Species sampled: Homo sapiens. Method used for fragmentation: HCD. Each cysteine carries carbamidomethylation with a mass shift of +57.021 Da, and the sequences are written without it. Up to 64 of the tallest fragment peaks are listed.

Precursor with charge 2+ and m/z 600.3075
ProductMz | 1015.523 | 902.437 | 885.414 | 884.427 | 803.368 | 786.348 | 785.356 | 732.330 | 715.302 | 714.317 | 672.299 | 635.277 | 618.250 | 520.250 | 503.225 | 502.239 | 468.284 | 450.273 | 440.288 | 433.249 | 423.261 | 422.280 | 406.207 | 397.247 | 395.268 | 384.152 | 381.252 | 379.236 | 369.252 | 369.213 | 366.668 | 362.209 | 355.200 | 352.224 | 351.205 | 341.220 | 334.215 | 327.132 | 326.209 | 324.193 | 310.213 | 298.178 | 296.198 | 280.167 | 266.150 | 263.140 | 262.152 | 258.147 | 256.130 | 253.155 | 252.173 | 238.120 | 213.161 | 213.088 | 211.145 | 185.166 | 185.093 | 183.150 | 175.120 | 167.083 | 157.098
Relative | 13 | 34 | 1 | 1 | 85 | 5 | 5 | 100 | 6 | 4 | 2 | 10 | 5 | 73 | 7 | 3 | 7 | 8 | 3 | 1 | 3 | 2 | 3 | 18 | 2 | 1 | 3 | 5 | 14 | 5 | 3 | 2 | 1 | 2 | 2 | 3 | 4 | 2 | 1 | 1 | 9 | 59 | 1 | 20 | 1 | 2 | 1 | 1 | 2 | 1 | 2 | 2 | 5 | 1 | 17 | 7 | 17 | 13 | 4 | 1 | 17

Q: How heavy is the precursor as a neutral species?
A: 1198.600 Da; that is (m/z − 1.00728) times 2.

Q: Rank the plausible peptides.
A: {"SPLVAPDNGSSR": 0.99}

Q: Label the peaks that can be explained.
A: 175.120 = y1, 262.152 = y2, 406.207 = y4, 520.250 = y5, 635.277 = y6, 732.330 = y7, 366.668 = y7^2, 803.368 = y8, 902.437 = y9, 1015.523 = y10, 185.093 = b2, 298.178 = b3, 397.247 = b4, 468.284 = b5, 502.239 = y5-H2O, 503.225 = y5-NH3, 618.250 = y6-NH3, 714.317 = y7-H2O, 715.302 = y7-NH3, 785.356 = y8-H2O, 786.348 = y8-NH3, 884.427 = y9-H2O, 885.414 = y9-NH3, 167.083 = b2-H2O, 280.167 = b3-H2O, 379.236 = b4-H2O, 450.273 = b5-H2O, 157.098 = a2, 369.252 = a4, 440.288 = a5, 183.150 = int. PL-CO, 185.166 = int. LV-CO, 211.145 = int. PL, 213.088 = int. PD, 213.161 = int. LV, 310.213 = int. PLV, 327.132 = int. PDN, 381.252 = int. PLVA, 384.152 = int. PDNG

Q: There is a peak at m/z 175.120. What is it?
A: That's y1 at m/z 175.120, in other words the last residue (R), charge 1+.